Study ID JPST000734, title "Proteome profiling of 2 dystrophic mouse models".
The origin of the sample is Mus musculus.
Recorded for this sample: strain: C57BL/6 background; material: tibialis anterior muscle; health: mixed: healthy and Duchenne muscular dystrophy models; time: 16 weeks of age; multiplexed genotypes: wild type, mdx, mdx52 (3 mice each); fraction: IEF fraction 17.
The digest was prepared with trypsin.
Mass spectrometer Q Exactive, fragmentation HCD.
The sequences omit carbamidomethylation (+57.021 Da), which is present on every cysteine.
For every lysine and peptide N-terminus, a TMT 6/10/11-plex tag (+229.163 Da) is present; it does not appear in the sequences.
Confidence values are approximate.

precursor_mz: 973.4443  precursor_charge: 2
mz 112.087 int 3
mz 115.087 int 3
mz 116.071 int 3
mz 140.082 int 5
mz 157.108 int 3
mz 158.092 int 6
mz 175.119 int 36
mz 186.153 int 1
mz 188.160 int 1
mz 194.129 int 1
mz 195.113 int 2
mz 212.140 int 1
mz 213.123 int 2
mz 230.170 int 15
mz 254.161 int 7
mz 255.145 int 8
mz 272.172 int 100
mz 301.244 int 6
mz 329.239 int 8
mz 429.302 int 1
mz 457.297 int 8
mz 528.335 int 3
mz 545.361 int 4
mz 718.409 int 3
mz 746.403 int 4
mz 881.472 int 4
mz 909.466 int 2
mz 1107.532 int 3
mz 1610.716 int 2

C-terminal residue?
R = arginine.

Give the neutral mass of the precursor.
1944.874 Da, found by subtracting 1.00728 from the m/z and multiplying the difference by 2.

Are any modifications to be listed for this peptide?
Yes, the peptide has dioxidation on W4 and oxidation on M6.

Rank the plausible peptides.
VQAW[Dioxidation]YM[Oxidation]DESTADPR
Est. probability: 0.90

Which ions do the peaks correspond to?
112.087 immonium R-NH3, 157.108 y1-H2O, 158.092 y1-NH3, 175.119 y1, 230.170 tag ion, 254.161 y2-H2O, 255.145 y2-NH3, 272.172 y2, 301.244 a1, 329.239 b1, 429.302 a2, 457.297 b2, 528.335 b3, 718.409 a4, 746.403 b4, 881.472 a5, 909.466 b5, 1107.532 b7-CH4SO, 1610.716 b12-CH4SO

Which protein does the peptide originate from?
Acireductone dioxygenase (Adi1, Q99JT9), residues 2 to 15.

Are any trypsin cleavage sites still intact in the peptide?
None.

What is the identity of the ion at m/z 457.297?
m/z 457.297 is labelled b2, which refers to the first 2 residues (VQ), charge 1+.